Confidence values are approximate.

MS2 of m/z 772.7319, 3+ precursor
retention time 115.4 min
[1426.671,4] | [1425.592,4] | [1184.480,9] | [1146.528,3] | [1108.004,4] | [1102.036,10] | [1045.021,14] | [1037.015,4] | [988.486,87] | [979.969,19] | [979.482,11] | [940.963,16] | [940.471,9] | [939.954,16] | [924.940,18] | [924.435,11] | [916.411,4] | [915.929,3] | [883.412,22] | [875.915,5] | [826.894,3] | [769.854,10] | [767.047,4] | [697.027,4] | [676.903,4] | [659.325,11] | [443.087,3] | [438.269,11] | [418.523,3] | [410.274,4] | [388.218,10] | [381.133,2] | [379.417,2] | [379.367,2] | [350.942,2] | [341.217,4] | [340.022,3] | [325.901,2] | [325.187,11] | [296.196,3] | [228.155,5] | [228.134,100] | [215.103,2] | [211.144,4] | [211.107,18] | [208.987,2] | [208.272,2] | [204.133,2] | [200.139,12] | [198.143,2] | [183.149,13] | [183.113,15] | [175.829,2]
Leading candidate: LNLPINIIGLAPLC(+71.04)ENMPSGK + a calcium ion in place of two protons (+37.947 Da) (site open)
Est. probability: 0.90
From protein: Cytosol aminopeptidase (LAP3, P28838)
Location: 322-342
Neutral mass: 2315.174 Da
Interpreted peaks:
| m/z | ion |
|---|---|
| 204.133 | y2 |
| 388.218 | y4 |
| 1184.480 | y10 |
| 1425.592 | y13 |
| 769.854 | y14++ |
| 883.412 | y16++ |
| 939.954 | y17++ |
| 988.486 | y18++ |
| 659.325 | y18+++ |
| 1045.021 | y19++ |
| 1102.036 | y20++ |
| 228.134 | b2 |
| 341.217 | b3 |
| 438.269 | b4 |
| 979.482 | y18-H2O++ |
| 979.969 | y18-NH3++ |
| 211.107 | b2-NH3 |
| 200.139 | a2 |
| 410.274 | a4 |
| 767.047 | precursor-NH3+++ |
| 183.149 | int(LP-CO) |
| 211.144 | int(LP) |
| 325.187 | int(NLP) |

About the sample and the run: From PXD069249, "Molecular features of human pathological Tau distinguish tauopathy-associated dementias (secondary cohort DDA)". In terms of species, the sample is from Homo sapiens. Recorded for this sample: material: brain tissue, Brodmann area 39; extract: sarkosyl-insoluble fraction; clinical group: Pick's disease. Protease for the digest: trypsin. The spectra come from Q Exactive HF, and fragmentation was by HCD.